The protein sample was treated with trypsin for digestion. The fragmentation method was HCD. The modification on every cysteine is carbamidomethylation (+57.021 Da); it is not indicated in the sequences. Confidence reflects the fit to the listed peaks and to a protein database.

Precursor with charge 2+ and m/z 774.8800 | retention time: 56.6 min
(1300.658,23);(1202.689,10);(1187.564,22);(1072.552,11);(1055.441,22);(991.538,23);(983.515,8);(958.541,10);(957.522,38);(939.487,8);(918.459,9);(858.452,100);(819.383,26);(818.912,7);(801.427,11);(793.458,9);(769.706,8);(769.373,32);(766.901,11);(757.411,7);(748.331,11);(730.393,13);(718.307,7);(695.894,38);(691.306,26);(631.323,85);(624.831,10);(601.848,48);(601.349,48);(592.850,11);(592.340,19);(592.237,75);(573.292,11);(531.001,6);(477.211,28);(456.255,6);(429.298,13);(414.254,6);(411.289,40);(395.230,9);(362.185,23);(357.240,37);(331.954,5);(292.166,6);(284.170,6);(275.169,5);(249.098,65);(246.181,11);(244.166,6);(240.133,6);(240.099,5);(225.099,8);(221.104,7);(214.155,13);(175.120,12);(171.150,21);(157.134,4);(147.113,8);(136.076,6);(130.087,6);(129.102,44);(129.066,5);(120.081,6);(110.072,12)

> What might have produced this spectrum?
(-17.03)-QHLDDVGAVPMVER
Confidence in the match: 99%

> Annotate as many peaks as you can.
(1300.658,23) y12;(1202.689,10) n/a;(1187.564,22) y11;(1072.552,11) y10;(1055.441,22) n/a;(991.538,23) n/a;(983.515,8) n/a;(958.541,10) n/a;(957.522,38) y9;(939.487,8) n/a;(918.459,9) n/a;(858.452,100) y8;(819.383,26) n/a;(818.912,7) n/a;(801.427,11) y7;(793.458,9) n/a;(769.706,8) n/a;(769.373,32) n/a;(766.901,11) n/a;(757.411,7) n/a;(748.331,11) b7;(730.393,13) y6;(718.307,7) n/a;(695.894,38) n/a;(691.306,26) b6;(631.323,85) y5;(624.831,10) n/a;(601.848,48) n/a;(601.349,48) n/a;(592.850,11) n/a;(592.340,19) n/a;(592.237,75) b5;(573.292,11) n/a;(531.001,6) n/a;(477.211,28) b4;(456.255,6) n/a;(429.298,13) n/a;(414.254,6) n/a;(411.289,40) n/a;(395.230,9) n/a;(362.185,23) b3;(357.240,37) n/a;(331.954,5) n/a;(292.166,6) n/a;(284.170,6) n/a;(275.169,5) n/a;(249.098,65) b2;(246.181,11) n/a;(244.166,6) n/a;(240.133,6) n/a;(240.099,5) n/a;(225.099,8) n/a;(221.104,7) a2;(214.155,13) n/a;(175.120,12) y1;(171.150,21) n/a;(157.134,4) n/a;(147.113,8) n/a;(136.076,6) n/a;(130.087,6) n/a;(129.102,44) n/a;(129.066,5) int GA;(120.081,6) n/a;(110.072,12) Imm-H

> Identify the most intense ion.
The ion y8 gives the peak at m/z 858.452; it corresponds to the last 8 residues (GAVPMVER), charge 1+.